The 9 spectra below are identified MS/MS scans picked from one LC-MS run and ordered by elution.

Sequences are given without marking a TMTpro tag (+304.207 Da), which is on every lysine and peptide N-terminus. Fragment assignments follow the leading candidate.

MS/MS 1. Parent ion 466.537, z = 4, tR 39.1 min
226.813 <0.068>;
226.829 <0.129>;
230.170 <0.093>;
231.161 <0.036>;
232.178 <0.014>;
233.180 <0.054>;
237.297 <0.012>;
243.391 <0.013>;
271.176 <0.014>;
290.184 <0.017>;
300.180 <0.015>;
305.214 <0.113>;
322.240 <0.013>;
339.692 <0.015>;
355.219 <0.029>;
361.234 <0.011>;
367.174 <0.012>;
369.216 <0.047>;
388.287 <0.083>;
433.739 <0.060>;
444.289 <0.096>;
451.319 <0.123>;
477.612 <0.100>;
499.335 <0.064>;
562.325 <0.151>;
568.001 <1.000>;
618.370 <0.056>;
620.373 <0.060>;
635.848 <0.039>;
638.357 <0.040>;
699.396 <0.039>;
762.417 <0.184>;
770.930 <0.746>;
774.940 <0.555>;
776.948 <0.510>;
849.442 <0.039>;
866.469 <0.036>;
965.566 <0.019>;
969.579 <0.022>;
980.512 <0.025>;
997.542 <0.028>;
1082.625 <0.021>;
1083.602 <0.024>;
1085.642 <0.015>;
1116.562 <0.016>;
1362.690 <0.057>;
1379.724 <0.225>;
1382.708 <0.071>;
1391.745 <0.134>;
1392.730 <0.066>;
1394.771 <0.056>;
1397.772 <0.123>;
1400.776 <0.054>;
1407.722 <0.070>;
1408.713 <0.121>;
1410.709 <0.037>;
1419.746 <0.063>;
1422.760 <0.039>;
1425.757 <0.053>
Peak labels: {"y1 +K": 451.319, "y3++ +NK": 499.335, "b1++ +R": 231.161, "b3++ +FE": 369.216, "b4 +E": 866.469, "b4++": 433.739, "b5 +N": 980.512, "b4-NH3": 849.442, "intact tag": 305.214}
Call: RFEENKK 90%
Molecular formula: C65[13C]21H142N16[15N]6O22 | Observed mass: 1862.119 Da

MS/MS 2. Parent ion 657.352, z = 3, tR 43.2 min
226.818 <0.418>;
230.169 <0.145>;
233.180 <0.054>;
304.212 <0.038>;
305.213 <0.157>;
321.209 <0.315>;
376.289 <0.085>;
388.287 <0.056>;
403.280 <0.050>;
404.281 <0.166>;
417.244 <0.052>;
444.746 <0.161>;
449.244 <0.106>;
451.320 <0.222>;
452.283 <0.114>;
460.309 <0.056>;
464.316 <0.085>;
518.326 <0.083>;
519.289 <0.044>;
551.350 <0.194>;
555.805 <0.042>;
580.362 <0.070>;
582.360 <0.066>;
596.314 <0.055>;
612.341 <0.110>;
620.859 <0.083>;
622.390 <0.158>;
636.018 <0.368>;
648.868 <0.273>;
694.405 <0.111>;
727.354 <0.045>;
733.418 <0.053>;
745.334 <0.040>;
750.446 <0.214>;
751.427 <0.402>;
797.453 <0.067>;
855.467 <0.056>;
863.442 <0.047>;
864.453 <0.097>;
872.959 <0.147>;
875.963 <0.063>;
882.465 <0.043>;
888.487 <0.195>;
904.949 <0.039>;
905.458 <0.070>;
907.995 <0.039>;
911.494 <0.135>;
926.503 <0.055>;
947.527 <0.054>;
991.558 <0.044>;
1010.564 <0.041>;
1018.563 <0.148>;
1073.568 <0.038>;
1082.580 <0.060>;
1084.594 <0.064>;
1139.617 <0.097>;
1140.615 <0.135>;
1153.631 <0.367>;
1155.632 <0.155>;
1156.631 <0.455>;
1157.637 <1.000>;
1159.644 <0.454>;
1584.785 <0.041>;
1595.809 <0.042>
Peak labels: {"y1 +K": 451.320, "y2 +E": 580.362, "y4 +GG": 694.405, "y5 +G": 751.427, "y6 +H": 888.487, "y6++": 444.746, "y8 +NA": 1073.568, "b1 +F": 452.283, "b2 +V": 551.350, "b3 +A": 622.390, "b4 +Q": 750.446, "b4-NH3": 733.418, "b6-CH4SO": 947.527, "b7-CH4SO": 1018.563, "prec-CH4SO+++": 636.018, "intact tag": 305.213}
Call: FVAQM(ox)NAHGGGEK 99%
Molecular formula: C73[13C]14H138N20[15N]4O25S | Observed mass: 1969.034 Da

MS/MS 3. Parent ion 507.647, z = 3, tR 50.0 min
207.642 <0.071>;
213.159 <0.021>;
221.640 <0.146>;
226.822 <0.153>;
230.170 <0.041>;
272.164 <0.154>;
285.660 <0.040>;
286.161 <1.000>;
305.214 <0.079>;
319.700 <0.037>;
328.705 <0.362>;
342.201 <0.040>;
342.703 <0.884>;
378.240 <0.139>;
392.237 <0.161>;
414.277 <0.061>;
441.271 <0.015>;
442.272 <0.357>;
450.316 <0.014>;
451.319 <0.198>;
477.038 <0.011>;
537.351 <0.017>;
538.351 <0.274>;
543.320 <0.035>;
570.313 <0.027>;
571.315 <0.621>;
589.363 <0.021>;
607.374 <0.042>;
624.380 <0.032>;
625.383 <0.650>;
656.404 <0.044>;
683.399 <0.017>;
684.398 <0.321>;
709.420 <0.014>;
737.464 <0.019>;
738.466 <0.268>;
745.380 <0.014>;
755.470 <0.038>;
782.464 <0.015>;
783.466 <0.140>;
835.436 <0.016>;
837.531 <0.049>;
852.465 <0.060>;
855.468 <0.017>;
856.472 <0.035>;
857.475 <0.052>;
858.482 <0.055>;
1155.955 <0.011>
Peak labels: {"y1 +K": 451.319, "y2 +S": 538.351, "y3 +S": 625.383, "y4 +I": 738.466, "y5 +V": 837.531, "b1 +H": 442.272, "b1++": 221.640, "b2 +E": 571.315, "b2++": 286.161, "b3 +L": 684.398, "b3++": 342.703, "b4 +V": 783.466, "b4++": 392.237, "y3-H2O": 607.374, "a1": 414.277, "a2": 543.320, "a3": 656.404, "a4": 755.470, "internal LV": 213.159, "internal ELV": 342.201, "intact tag": 305.214}
Call: HELVISSK 99%
Molecular formula: C56[13C]14H119N13[15N]4O19 | Observed mass: 1519.919 Da

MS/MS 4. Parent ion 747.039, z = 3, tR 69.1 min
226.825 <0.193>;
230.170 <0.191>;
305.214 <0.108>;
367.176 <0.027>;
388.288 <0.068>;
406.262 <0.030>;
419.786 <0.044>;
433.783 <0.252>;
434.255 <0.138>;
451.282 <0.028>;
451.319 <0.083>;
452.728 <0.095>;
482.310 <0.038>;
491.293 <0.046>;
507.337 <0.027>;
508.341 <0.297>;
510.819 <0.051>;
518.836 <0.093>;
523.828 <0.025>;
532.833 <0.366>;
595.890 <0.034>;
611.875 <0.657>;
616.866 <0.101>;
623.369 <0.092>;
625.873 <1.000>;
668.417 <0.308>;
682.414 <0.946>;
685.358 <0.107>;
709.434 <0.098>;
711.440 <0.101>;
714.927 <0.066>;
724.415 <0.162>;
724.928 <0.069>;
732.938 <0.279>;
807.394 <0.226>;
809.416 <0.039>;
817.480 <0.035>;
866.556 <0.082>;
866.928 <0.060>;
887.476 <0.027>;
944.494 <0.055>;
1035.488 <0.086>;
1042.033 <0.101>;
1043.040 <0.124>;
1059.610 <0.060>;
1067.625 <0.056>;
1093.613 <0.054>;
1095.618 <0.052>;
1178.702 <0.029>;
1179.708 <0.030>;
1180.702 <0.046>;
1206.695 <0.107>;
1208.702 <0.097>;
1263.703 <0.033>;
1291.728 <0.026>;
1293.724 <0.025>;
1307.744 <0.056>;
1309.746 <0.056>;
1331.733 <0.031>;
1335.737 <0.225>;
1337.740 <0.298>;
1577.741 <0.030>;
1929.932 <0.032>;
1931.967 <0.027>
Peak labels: {"y1 +K": 451.319, "y2 +G": 508.341, "y4 +SE": 724.415, "y5 +Y": 887.476, "y6 +G": 944.494, "b1 +W": 491.293, "b4 +SND": 807.394, "b6 +PM": 1035.488, "intact tag": 305.214}
Call: WSNDPMIM(ox)GYSEGK 85%
Molecular formula: C86[13C]14H153N19[15N]4O30S2 | Observed mass: 2238.095 Da

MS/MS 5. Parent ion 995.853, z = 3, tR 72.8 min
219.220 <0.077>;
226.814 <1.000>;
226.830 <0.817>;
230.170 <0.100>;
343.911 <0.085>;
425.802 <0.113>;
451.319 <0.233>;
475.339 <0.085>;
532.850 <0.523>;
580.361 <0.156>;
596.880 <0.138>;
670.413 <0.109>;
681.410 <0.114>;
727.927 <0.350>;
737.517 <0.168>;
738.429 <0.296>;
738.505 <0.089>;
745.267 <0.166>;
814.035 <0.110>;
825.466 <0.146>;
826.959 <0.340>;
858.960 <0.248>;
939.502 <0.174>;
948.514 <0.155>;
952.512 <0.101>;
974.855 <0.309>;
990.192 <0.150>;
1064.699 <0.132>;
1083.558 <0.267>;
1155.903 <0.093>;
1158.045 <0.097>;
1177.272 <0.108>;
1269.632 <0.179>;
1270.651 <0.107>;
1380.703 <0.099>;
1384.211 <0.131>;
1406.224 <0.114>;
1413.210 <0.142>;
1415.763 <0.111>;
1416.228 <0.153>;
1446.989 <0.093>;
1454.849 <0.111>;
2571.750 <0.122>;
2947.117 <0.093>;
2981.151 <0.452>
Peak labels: {"y1 +K": 451.319, "y2 +E": 580.361, "y3 +T": 681.410, "y4 +G": 738.429, "y5 +S": 825.466, "y6 +N": 939.502, "y8 +GS": 1083.558, "y9 +W": 1269.632, "b1 +K": 737.517, "b2++ +L": 425.802, "b3++ +V": 475.339, "b4 +D": 1064.699, "b4++": 532.850, "b5++ +Q": 596.880, "b6++ +F": 670.413, "b7 +D": 1454.849, "b7++": 727.927, "b9++ +M(ox)D": 858.960}
Call: KLVDQFDM(ox)DWGSNSGTEK 99%
Molecular formula: C112[13C]21H208N26[15N]6O42S | Observed mass: 2984.537 Da

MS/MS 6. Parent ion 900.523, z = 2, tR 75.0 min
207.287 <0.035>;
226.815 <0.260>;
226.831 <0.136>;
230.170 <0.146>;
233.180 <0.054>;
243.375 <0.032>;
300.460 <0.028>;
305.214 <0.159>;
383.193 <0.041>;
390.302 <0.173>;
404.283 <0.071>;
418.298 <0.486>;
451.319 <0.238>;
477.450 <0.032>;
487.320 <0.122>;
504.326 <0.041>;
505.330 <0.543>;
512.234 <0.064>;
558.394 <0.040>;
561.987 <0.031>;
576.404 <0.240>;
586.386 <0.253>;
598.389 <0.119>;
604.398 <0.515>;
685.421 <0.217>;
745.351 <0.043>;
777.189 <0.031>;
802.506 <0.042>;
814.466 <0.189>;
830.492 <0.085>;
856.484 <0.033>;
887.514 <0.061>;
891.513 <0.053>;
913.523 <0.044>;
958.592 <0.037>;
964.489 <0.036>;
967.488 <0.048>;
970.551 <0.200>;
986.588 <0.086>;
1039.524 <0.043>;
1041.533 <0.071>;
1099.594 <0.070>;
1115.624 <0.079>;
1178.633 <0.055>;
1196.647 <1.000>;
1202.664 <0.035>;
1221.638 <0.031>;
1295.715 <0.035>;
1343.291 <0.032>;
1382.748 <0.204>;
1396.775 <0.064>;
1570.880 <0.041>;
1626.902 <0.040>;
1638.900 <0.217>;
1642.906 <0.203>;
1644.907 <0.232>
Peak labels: {"y1 +K": 451.319, "y2 +F": 598.389, "y3 +S": 685.421, "y4 +E": 814.466, "y5 +V": 913.523, "y6 +G": 970.551, "y7 +E": 1099.594, "y8 +P": 1196.647, "y9 +V": 1295.715, "y10 +S": 1382.748, "b1 +I": 418.298, "b2 +S": 505.330, "b3 +V": 604.398, "b5 +PE": 830.492, "b6 +G": 887.514, "b7 +V": 986.588, "b8 +E": 1115.624, "b9 +S": 1202.664, "y8-H2O": 1178.633, "b2-H2O": 487.320, "b3-H2O": 586.386, "a1": 390.302, "a3": 576.404, "a7": 958.592, "prec-H2O++": 891.513, "internal VPEG": 383.193, "internal PEGVE": 512.234, "intact tag": 305.214}
Call: ISVPEGVESFK 99%
Molecular formula: C70[13C]14H136N14[15N]4O24 | Observed mass: 1799.031 Da

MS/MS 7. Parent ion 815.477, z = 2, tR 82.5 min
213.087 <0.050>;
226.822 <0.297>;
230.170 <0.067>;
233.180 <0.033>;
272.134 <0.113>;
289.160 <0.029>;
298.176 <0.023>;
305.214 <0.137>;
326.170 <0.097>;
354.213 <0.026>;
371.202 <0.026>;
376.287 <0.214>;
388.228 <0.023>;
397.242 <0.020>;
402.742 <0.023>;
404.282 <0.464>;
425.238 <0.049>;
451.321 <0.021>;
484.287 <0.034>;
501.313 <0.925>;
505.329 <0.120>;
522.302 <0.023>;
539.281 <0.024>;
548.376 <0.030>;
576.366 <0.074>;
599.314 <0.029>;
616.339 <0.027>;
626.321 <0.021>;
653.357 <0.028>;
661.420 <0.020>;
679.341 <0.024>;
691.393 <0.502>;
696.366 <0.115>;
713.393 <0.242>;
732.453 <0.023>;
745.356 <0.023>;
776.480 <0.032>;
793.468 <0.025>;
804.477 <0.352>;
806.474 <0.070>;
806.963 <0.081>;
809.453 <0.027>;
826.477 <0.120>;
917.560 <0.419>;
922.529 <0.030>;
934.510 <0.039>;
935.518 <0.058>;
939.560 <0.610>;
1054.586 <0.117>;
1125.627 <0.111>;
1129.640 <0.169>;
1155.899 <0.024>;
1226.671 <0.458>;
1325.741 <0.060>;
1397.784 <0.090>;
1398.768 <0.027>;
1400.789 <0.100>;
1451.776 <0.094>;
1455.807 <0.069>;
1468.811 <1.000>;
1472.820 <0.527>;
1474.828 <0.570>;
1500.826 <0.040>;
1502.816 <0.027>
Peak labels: {"y2 +NR": 289.160, "y3 +V": 388.228, "y4 +L": 501.313, "y5 +D": 616.339, "y6 +P": 713.393, "y7 +L": 826.477, "y8 +I": 939.560, "y9 +D": 1054.586, "y10 +A": 1125.627, "y11 +T": 1226.671, "b1 +V": 404.282, "b2 +T": 505.329, "b3 +A": 576.366, "b4 +D": 691.393, "b5 +I": 804.477, "b6 +L": 917.560, "b8 +PD": 1129.640, "y2-NH3": 272.134, "y3-NH3": 371.202, "y4-NH3": 484.287, "y5-NH3": 599.314, "y6-NH3": 696.366, "y7-NH3": 809.453, "y8-NH3": 922.529, "a1": 376.287, "a3": 548.376, "a5": 776.480, "prec-H2O++": 806.474, "prec-NH3++": 806.963, "internal PD": 213.087, "internal LPD": 326.170, "internal PDLV": 425.238, "internal PDLVN": 539.281, "intact tag": 305.214}
Call: VTADILPDLVNR 99%
Molecular formula: C66[13C]7H125N17[15N]2O22 | Observed mass: 1628.939 Da

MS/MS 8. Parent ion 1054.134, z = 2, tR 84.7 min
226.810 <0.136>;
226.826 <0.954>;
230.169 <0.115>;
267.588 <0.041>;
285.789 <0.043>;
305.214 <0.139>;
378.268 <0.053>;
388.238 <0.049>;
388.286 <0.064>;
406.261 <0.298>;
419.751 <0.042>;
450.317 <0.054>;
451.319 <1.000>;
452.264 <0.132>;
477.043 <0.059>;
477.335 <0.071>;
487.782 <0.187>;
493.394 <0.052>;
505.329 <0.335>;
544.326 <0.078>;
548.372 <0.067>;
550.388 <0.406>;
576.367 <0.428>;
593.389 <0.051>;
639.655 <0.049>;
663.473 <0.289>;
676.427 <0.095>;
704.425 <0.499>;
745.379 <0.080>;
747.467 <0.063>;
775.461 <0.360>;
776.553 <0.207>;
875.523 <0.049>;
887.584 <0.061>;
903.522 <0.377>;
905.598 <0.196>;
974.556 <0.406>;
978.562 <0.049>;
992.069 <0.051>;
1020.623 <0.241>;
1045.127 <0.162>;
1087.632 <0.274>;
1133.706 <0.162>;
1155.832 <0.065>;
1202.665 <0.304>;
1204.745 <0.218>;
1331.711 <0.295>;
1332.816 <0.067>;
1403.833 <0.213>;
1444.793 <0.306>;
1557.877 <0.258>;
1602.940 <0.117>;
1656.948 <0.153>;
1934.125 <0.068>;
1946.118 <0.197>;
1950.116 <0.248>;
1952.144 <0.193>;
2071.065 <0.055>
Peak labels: {"y1 +K": 451.319, "y2 +V": 550.388, "y3 +L": 663.473, "y4 +L": 776.553, "y5 +E": 905.598, "y6 +D": 1020.623, "y7 +L": 1133.706, "y8 +A": 1204.745, "y10 +AQ": 1403.833, "y12 +AQ": 1602.940, "b1 +T": 406.261, "b2 +V": 505.329, "b3 +A": 576.367, "b4 +Q": 704.425, "b5 +A": 775.461, "b6 +Q": 903.522, "b7 +A": 974.556, "b8 +L": 1087.632, "b9 +D": 1202.665, "b10 +E": 1331.711, "b11 +L": 1444.793, "b12 +L": 1557.877, "b13 +V": 1656.948, "y5-H2O": 887.584, "a1": 378.268, "a2": 477.335, "a3": 548.372, "a4": 676.427, "a5": 747.467, "a6": 875.523, "prec-H2O++": 1045.127, "intact tag": 305.214}
Call: TVAQAQALDELLVK 99%
Molecular formula: C82[13C]14H165N19[15N]4O28 | Observed mass: 2106.253 Da

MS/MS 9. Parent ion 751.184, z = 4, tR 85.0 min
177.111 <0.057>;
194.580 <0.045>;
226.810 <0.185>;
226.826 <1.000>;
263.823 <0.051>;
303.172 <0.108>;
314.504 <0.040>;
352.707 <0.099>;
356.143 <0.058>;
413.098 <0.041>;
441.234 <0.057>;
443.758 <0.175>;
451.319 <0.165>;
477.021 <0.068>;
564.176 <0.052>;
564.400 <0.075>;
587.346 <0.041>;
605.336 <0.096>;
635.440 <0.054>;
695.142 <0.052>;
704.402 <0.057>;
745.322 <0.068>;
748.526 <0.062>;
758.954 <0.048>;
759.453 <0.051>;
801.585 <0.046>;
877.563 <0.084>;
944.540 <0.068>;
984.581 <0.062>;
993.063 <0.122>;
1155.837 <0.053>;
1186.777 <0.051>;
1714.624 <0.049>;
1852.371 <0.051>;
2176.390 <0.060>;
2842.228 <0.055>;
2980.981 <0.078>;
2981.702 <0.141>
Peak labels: {"y5": 587.346, "y11++": 758.954, "y14++ +EEL": 944.540, "y15++ +P": 993.063, "b2 +YH": 605.336, "b2++": 303.172, "b3 +V": 704.402, "b3++": 352.707, "b5-H2O++": 443.758, "internal PEE": 356.143, "internal TLPE": 441.234, "y11++ isotope": 759.453}
Call: YHVVTLPEELPLKEASELVAR 90%
Molecular formula: C125[13C]14H227N29[15N]4O39 | Observed mass: 3000.707 Da

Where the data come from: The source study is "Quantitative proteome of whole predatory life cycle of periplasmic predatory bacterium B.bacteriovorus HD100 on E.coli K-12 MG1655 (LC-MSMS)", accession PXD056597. Organism: Bdellovibrio bacteriovorus HD100. Sample conditions: strain: HD100 and K-12 MG1655; material: cell pellet; genotype: wild type; medium: Ca/HEPES buffer. Protein digestion was performed with trypsin. The spectra were recorded on Orbitrap Fusion Lumos.